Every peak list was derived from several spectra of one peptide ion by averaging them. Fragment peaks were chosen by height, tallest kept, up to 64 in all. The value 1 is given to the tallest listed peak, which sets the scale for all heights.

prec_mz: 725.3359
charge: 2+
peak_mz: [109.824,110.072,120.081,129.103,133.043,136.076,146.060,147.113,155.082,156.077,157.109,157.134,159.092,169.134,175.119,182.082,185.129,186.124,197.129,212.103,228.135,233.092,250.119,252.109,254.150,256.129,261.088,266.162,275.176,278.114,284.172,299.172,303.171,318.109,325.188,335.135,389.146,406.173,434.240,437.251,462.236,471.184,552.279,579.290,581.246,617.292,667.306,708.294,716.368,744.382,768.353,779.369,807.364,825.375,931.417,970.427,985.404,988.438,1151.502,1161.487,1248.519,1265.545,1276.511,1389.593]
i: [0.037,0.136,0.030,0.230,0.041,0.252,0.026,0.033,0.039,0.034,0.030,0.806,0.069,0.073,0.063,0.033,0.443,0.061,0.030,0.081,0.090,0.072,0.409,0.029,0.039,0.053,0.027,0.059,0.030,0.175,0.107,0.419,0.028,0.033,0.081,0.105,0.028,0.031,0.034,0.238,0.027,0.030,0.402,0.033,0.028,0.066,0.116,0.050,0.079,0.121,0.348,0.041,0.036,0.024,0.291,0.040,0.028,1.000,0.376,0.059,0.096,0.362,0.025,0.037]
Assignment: AINYGYTDDRVY
How sure: 99%
Elemental formula: C65H92N16O22
Calculated monoisotopic mass: 1448.6572 Da
From protein: Fructose-bisphosphate aldolase class 1 (fbaB, P0A991)
Taxon: Escherichia coli
Marked peaks:
- Imm-Y, 136.076
- a2, 157.134
- y1, 182.082
- b2, 185.129
- int IN, 228.135
- int NY-CO, 250.119
- int NY, 278.114
- b3, 299.172
- int NYG, 335.135
- a4, 434.240
- y3, 437.251
- b4, 462.236
- y4, 552.279
- y5, 667.306
- y6, 768.353
- y7, 931.417
- y8-H2O, 970.427
- y8, 988.438
- y9, 1151.502
- y10-NH3, 1248.519
- y10, 1265.545

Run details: organism=Escherichia coli. Acquired with HCD fragmentation.